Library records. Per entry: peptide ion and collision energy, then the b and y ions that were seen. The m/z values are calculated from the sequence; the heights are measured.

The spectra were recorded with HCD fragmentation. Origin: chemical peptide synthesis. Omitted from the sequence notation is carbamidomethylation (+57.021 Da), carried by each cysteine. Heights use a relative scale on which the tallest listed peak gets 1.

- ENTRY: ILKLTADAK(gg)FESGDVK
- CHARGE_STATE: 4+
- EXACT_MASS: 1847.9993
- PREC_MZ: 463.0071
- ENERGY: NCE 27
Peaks
(147.113 0.27) y1,(227.175 0.20) b2,(246.181 1.00) y2,(253.134 0.04) y5^2+,(320.723 0.05) b6^2+,(355.270 0.07) b3
(356.885 0.03) b9^3+,(361.208 0.04) y3,(378.237 0.08) b7^2+,(391.190 0.04) y7^2+,(413.755 0.05) b8^2+,(418.230 0.21) y4
(448.922 0.02) b11^3+,(468.354 0.07) b4,(505.262 0.95) y5,(512.259 0.21) y8^2+,(534.824 0.05) b9^2+,(541.618 0.30) y14^3+
(547.777 0.15) y9^2+,(569.402 0.09) b5,(579.312 0.44) y15^3+,(605.291 0.09) y10^2+,(634.304 0.60) y6,(640.439 0.07) b6
(640.810 0.12) y11^2+,(691.333 0.16) y12^2+,(747.875 0.28) y13^2+,(755.466 0.12) b7,(781.373 0.86) y7,(802.420 0.03) b14^2+
(811.923 0.09) y14^2+,(826.503 0.08) b8,(1023.511 0.05) y8

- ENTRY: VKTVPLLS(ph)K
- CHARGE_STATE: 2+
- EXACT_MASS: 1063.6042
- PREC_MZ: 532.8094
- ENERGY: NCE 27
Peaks
(147.113 0.11) y1,(228.171 1.00) b2,(314.111 0.08) y2,(329.218 0.36) b3,(428.287 0.19) b4,(483.275 0.21) y8^2+
(637.332 0.88) y5,(638.424 0.32) b6,(736.400 0.18) y6,(837.448 0.98) y7

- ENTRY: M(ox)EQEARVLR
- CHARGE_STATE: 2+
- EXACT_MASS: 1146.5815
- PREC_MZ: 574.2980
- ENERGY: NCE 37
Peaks
(175.119 1.00) y1,(272.190 0.01) y4^2+,(277.085 0.07) b2,(288.203 0.15) y2,(307.708 0.48) y5^2+,(372.230 0.06) y6^2+
(381.166 0.03) b6^2+,(387.271 0.19) y3,(405.144 0.05) b3,(430.700 0.02) b7^2+,(436.259 0.73) y7^2+,(500.780 0.32) y8^2+
(534.186 0.02) b4,(543.373 0.02) y4,(614.410 0.06) y5,(743.452 0.04) y6,(761.325 0.03) b6,(860.393 0.03) b7
(871.511 0.04) y7,(973.477 0.06) b8

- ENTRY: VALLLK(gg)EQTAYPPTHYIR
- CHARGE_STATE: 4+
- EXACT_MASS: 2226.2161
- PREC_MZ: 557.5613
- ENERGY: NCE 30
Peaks
(171.113 0.27) b2,(175.119 0.03) y1,(284.197 0.14) b3,(288.203 0.02) y2,(294.666 0.01) y4^2+,(295.164 0.01) y7^3+
(393.716 0.07) y6^2+,(397.281 0.05) b4,(442.243 1.00) y7^2+,(451.266 0.03) y3,(510.365 0.02) b5,(523.775 0.11) y8^2+
(559.293 0.02) y9^2+,(573.293 0.07) y13^3+,(588.325 0.05) y4,(609.817 0.05) y10^2+,(610.988 0.08) y14^3+,(648.683 0.06) y15^3+
(673.846 0.01) y11^2+,(686.377 0.04) y16^3+,(689.373 0.02) y5,(738.367 0.05) y12^2+,(786.426 0.31) y6,(859.436 0.07) y13^2+
(883.478 0.59) y7,(915.979 0.07) y14^2+,(972.521 0.02) y15^2+,(1046.542 0.07) y8,(1117.579 0.03) y9

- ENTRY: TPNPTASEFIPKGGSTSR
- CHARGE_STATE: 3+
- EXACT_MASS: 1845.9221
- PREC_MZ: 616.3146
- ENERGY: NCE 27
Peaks
(199.108 0.29) b2,(313.151 0.06) b3,(346.688 0.03) y7^2+,(395.214 0.58) y8^2+,(451.756 0.06) y9^2+,(525.291 0.10) y10^2+
(564.274 0.19) y6,(633.328 0.16) y12^2+,(668.846 0.13) y13^2+,(692.369 0.06) y7,(719.370 0.16) y14^2+,(767.897 1.00) y15^2+
(789.421 0.58) y8,(798.363 0.10) b8,(824.918 0.32) y16^2+,(945.431 0.13) b9,(1058.515 0.06) b10

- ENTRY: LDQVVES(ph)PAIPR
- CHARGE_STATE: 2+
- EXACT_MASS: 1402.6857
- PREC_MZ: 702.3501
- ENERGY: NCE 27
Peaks
(175.119 0.06) y1,(229.118 0.09) b2,(272.172 1.00) y2,(357.177 0.67) b3,(385.256 0.10) y3,(456.245 0.33) b4
(553.346 0.28) y5,(555.314 0.14) b5,(588.295 0.07) y10^2+,(684.356 0.07) b6,(720.344 0.15) y6,(849.387 0.34) y7
(948.455 0.67) y8,(1019.445 0.03) b9,(1047.523 0.23) y9,(1132.529 0.04) b10

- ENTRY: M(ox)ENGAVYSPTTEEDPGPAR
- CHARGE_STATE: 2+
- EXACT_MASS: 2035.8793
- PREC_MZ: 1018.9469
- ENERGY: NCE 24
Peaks
(175.119 0.04) y1,(277.085 0.14) b2,(343.209 0.02) y3,(391.128 0.10) b3,(400.230 0.02) y4,(448.150 0.09) b4
(497.283 1.00) y5,(519.187 0.35) b5,(585.275 0.02) y11^2+,(612.310 0.09) y6,(618.255 0.47) b6,(741.353 0.08) y7
(759.857 0.01) y14^2+,(781.319 0.21) b7,(868.351 0.24) b8,(870.395 0.08) y8,(880.908 0.05) y17^2+,(965.403 0.03) b9
(971.443 0.08) y9,(1066.451 0.02) b10,(1072.491 0.04) y10,(1167.499 0.01) b11,(1169.543 0.90) y11,(1256.575 0.83) y12
(1296.541 0.02) b12,(1419.639 0.93) y13,(1425.584 0.03) b13,(1518.707 0.32) y14,(1540.611 0.13) b14,(1589.744 0.05) y15
(1646.766 0.08) y16,(1760.809 0.03) y17,(1862.775 0.01) b18

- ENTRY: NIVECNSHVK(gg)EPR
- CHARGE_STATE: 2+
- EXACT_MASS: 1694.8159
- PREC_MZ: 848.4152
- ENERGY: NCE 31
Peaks
(228.134 0.81) b2,(272.172 0.82) y2,(327.203 0.29) b3,(401.214 0.20) y3,(456.245 0.16) b4,(620.796 0.23) y9^2+
(643.352 0.55) y4,(685.318 0.60) y10^2+,(734.852 1.00) y11^2+,(742.421 0.31) y5,(791.394 0.35) y12^2+,(879.480 0.38) y6
(954.410 0.13) b8,(966.512 0.33) y7,(1053.478 0.14) b9,(1080.554 0.21) y8,(1240.585 0.46) y9,(1369.628 0.54) y10
(1424.659 0.24) b11,(1468.696 0.39) y11

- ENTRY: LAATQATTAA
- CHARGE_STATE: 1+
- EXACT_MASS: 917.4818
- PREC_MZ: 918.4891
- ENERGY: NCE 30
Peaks
(185.128 0.58) b2,(256.166 0.68) b3,(357.213 0.74) b4,(485.272 0.68) b5,(556.309 1.00) b6,(657.357 0.20) b7
(758.404 0.17) b8

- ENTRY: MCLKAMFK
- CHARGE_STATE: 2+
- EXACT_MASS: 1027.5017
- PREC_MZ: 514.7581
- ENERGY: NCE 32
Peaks
(147.113 0.47) y1,(292.078 0.71) b2,(294.181 0.36) y2,(369.223 0.03) y6^2+,(405.162 0.12) b3,(425.222 0.17) y3
(449.238 0.81) y7^2+,(496.259 0.48) y4,(533.257 0.04) b4,(604.295 0.26) b5,(624.354 0.51) y5,(735.335 0.21) b6
(737.438 1.00) y6,(882.403 0.09) b7,(897.469 0.72) y7

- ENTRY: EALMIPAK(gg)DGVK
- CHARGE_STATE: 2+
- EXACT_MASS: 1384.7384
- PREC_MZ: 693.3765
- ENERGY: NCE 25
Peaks
(147.113 0.02) y1,(201.087 0.06) b2,(303.203 0.01) y3,(314.171 0.19) b3,(414.732 0.04) y7^2+,(418.230 0.01) y4
(445.212 0.22) b4,(471.274 0.03) y8^2+,(558.296 0.11) b5,(593.337 0.03) y10^2+,(731.405 0.02) y6,(828.457 1.00) y7
(941.541 0.19) y8,(1072.582 0.11) y9,(1185.666 0.02) y10,(1239.640 0.01) b11